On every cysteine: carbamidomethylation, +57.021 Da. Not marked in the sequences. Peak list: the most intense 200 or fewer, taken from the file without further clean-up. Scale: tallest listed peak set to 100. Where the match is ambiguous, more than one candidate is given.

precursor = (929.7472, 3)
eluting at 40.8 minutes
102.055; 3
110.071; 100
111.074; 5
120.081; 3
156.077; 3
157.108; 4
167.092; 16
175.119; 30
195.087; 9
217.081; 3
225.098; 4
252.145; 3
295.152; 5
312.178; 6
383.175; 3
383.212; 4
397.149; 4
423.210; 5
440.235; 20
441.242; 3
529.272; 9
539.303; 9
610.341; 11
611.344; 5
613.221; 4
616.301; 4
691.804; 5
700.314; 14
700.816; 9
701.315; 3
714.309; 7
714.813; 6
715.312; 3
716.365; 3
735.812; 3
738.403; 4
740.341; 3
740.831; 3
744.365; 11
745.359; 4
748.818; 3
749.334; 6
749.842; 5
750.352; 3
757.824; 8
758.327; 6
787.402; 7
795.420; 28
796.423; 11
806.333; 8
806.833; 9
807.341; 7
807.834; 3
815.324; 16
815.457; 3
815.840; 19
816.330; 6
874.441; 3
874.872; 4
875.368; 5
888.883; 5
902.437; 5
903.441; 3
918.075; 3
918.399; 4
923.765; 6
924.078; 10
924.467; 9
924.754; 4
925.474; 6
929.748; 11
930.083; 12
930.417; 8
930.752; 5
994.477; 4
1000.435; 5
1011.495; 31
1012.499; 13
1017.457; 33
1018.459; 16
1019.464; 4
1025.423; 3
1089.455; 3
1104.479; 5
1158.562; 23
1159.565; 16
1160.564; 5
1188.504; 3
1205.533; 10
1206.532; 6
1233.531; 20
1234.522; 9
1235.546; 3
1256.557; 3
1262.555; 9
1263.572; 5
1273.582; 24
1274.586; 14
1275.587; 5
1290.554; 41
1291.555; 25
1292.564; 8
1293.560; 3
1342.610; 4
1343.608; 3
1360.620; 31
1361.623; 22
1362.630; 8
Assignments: 175.119 (y1); 312.178 (y2); 383.212 (y3); 440.235 (y4); 539.303 (y5); 610.341 (y6); 738.403 (y7); 795.420 (y8); 924.467 (y9); 1011.495 (y10); 1158.562 (y11); 1273.582 (y12); 1360.620 (y13); 749.334 (y14++); 529.272 (b5); 616.301 (b6); 744.365 (b7); 902.437 (b9); 1017.457 (b10); 1104.479 (b11); 1233.531 (b12); 1290.554 (b13); 714.309 (b14++); 757.824 (b15++); 888.883 (b17++); 1025.423 (b20++); 1089.455 (b21++); 157.108 (y1-H2O); 295.152 (y2-NH3); 423.210 (y4-NH3); 994.477 (y10-NH3); 1256.557 (y12-NH3); 1342.610 (y13-H2O); 740.341 (y14-H2O++); 740.831 (y14-NH3++); 1000.435 (b10-NH3); 748.818 (b15-H2O++); 806.333 (b16-H2O++); 806.833 (b16-NH3++); 716.365 (a7); 874.441 (a9); 1205.533 (a12); 1262.555 (a13); 924.078 (p-NH3+++); 929.748 (p+++); 167.092 (int GH-CO); 195.087 (int GH); 217.081 (int SE); 225.098 (int HS); 397.149 (int GHSD); 102.055 (imm E); 110.071 (imm H); 120.081 (imm F); 111.074 (imm H 13C); 441.242 (y4 13C); 611.344 (y6 13C); 714.813 (b14++ 13C); 715.312 (b14++ 13C2); 749.842 (y14++ 13C); 758.327 (b15++ 13C); 796.423 (y8 13C); 807.341 (b16-NH3++ 13C); 903.441 (b9 13C); 925.474 (y9 13C); 930.083 (p+++ 13C); 930.417 (p+++ 13C2); 930.752 (p+++ 13C3); 1012.499 (y10 13C); 1018.459 (b10 13C); 1019.464 (b10 13C2); 1159.565 (y11 13C); 1160.564 (y11 13C2); 1206.532 (a12 13C); 1274.586 (y12 13C); 1275.587 (y12 13C2); 1291.555 (b13 13C); 1292.564 (b13 13C2); 1293.560 (b13 13C3); 1343.608 (y13-H2O 13C); 1361.623 (y13 13C); 1362.630 (y13 13C2)
Possible sequences:
#1 RGVSESQASDSEGHSDFSEGQAVGAHR (0.99)
Precursor error: -1.5 ppm
Backbone bonds with an ion: 21 of 26
Precursor neutral mass: 2786.220 Da
Residues the ladder does not order: R1-E5, A8-S9

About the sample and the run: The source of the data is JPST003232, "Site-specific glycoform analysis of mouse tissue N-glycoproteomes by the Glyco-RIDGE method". Origin (species): Mus musculus. Tissue proteins digested, glycopeptides enriched and desialylated (sialidase), optionally fractionated on ODS; analysed on monolithic column nanoLC with LTQ Orbitrap Velos, data-dependent HCD. Conditions of this sample: material: stomach. Digestion was done with trypsin. The instrument was LTQ Orbitrap Velos.